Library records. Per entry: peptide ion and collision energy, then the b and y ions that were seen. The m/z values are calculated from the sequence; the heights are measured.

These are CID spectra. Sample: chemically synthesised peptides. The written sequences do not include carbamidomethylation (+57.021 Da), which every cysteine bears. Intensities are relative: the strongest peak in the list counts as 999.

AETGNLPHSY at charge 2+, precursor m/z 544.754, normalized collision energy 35
182.081 40 y1
201.087 220 b2
269.113 40 y2
302.135 100 b3
359.156 20 b4
406.172 50 y3
410.701 40 b8(2+)
444.714 629 y8(2+)
454.217 110 b9(2+)
473.199 110 b5
503.225 999 y4
509.235 60 y9(2+)
586.283 330 b6
616.309 230 y5
683.336 10 b7
730.352 90 y6
787.373 230 y7
820.395 40 b8
888.421 819 y8
907.427 30 b9

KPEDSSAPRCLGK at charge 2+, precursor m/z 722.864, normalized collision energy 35
226.155 33 b2
355.198 44 b3
470.225 187 b4
477.249 55 y4
484.743 11 b9(2+)
488.256 44 y9(2+)
610.290 77 y11(2+)
621.301 33 b11(2+)
644.289 88 b6
649.812 187 b12(2+)
658.817 999 y12(2+)
715.326 143 b7
730.403 110 y6
801.440 88 y7
888.472 44 y8
968.480 66 b9
975.504 296 y9
1090.531 143 y10
1219.574 110 y11
1298.616 33 b12
1316.626 66 y12

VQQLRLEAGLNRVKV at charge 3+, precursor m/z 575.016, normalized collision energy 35
228.134 80 b2
246.181 20 y2
313.193 10 b5(2+)
345.250 10 y3
356.193 20 b3
364.742 20 y6(2+)
369.735 10 b6(2+)
393.253 30 y7(2+)
428.772 90 y8(2+)
434.256 40 b7(2+)
469.277 20 b4
469.775 40 b8(2+)
493.293 20 y9(2+)
498.285 90 b9(2+)
501.351 40 y4
549.835 40 y10(2+)
554.827 60 b10(2+)
611.849 40 b11(2+)
615.394 80 y5
625.378 60 b5
627.886 80 y11(2+)
684.428 100 y12(2+)
689.899 310 b12(2+)
728.478 50 y6
738.462 90 b6
739.434 420 b13(2+)
748.457 999 y13(2+)
785.499 110 y7
803.481 380 b14(2+)
812.486 280 y14(2+)
856.536 60 y8
867.505 70 b7
938.542 20 b8
995.563 30 b9

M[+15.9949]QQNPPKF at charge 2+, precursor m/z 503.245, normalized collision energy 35
166.086 30 y1
244.647 20 y4(2+)
276.101 180 b2
294.181 70 y2
391.234 160 y3
404.160 170 b3
420.705 110 b7(2+)
429.727 50 y7(2+)
488.287 999 y4
518.203 500 b4
602.330 180 y5
615.255 130 b5
712.308 110 b6
730.388 110 y6
840.403 20 b7
858.447 20 y7

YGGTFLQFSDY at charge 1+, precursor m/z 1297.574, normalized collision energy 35
379.161 20 b4
526.230 80 b5
531.209 50 y4
639.314 130 b6
659.267 270 y5
767.372 470 b7
772.351 190 y6
914.441 430 b8
919.420 70 y7
1001.473 170 b9
1020.467 50 y8
1077.489 180 y9
1116.500 999 b10
1134.510 70 y10